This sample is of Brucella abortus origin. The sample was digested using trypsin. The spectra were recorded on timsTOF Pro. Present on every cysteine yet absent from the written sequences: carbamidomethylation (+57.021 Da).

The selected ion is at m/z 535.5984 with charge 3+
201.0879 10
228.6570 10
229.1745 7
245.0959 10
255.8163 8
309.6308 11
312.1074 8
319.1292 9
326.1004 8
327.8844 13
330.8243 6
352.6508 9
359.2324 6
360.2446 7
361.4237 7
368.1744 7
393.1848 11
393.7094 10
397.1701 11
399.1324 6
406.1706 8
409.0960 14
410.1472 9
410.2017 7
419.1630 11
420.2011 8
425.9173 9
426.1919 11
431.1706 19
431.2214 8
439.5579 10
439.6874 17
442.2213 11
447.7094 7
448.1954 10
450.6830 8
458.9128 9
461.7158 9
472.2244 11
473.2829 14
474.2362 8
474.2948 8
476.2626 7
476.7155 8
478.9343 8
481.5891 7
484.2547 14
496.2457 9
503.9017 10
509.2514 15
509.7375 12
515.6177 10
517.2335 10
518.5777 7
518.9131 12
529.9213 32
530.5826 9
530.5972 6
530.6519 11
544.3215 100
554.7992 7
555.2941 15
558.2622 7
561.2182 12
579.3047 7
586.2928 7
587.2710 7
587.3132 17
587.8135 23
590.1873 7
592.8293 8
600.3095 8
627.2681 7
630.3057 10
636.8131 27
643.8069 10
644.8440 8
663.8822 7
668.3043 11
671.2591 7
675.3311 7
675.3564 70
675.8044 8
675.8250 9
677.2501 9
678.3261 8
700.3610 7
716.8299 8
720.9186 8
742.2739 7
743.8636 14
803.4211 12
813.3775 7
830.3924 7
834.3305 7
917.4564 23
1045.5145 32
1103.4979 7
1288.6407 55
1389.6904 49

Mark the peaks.
y4	473.2829
y5	544.3215
y6	675.3564
y7	803.4211
y8	917.4564
y9	1045.5145
y10++	587.3132
y11	1288.6407
y12	1389.6904
y13-NH3++	743.8636
p-NH3+++	529.9213
y10++ iso1	587.8135

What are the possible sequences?
TNTDKQNQMANAIR
Confidence in the match: confident, 99%
Other candidates: none

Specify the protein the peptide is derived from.
Transketolase (tkt, Q57BF3), residues 2 to 15.

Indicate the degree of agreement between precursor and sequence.
A theoretical m/z of 535.5985 puts the error at -0.2 ppm.

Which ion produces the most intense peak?
The peak at m/z 544.3215 is assigned to y5, which represents the last 5 residues (ANAIR), charge 1+.

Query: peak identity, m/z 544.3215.
m/z 544.3215 is due to y5, that is, the last 5 residues (ANAIR), charge 1+.